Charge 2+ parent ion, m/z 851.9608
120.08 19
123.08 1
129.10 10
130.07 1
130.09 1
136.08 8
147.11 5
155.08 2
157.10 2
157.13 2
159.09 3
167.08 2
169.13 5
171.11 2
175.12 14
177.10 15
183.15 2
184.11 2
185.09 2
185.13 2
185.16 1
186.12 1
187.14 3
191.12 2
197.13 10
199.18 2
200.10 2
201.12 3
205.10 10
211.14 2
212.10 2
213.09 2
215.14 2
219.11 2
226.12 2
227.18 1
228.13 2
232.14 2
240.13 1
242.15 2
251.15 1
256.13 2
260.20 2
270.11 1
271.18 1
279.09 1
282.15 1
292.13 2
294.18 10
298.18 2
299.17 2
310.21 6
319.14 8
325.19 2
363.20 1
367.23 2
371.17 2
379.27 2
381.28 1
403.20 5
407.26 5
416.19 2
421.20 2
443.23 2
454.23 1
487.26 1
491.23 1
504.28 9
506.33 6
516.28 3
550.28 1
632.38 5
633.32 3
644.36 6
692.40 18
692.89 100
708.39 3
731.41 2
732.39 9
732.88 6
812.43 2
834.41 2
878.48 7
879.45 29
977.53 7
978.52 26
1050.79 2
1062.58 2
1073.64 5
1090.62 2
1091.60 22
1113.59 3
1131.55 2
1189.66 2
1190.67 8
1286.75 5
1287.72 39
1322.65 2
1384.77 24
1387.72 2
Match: GFNPPVLVFVQ(+0.98)SIER
Assignment confidence: 99%
Modifications: deamidation on Q11
Molecular formula: C80H123N19O22
Precursor error: -1.2 ppm
Explained intensity: 65%
Source protein: Probable ATP-dependent RNA helicase DDX52 (DDX52, Q9Y2R4)
Protein positions: 410-424
Taxon: Homo sapiens
Precursor neutral mass: 1701.907 Da
Order not shown by the fragments: G1-F2, F9-V10, S12-E14
Fragment annotation:
* 692.89 = y12(2+)
* 1287.72 = y11
* 879.45 = y7
* 978.52 = y8
* 1384.77 = y12
* 1091.60 = y9
* 120.08 = Imm-F
* 177.10 = a2
* 175.12 = y1
* 294.18 = internal PPV
* 205.10 = b2
* 197.13 = internal PV
* 504.28 = y4
* 1190.67 = y10
* 319.14 = b3
* 310.21 = internal PVL
* 506.33 = internal PPVLV
* 644.36 = y11(2+)
* 407.26 = internal PPVL
* 169.13 = internal PV-CO
* 633.32 = y5
* 201.12 = internal SI
* 212.10 = internal NP
* 184.11 = internal NP-CO
* 416.19 = b4

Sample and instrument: Organism of origin: Homo sapiens. Sample conditions: run type: fraction series; strain: HEK293; material: cells; dose: 1 mg peptide; fraction: 04. The peptides come from proteins digested with trypsin. The peptide ions were fragmented by HCD.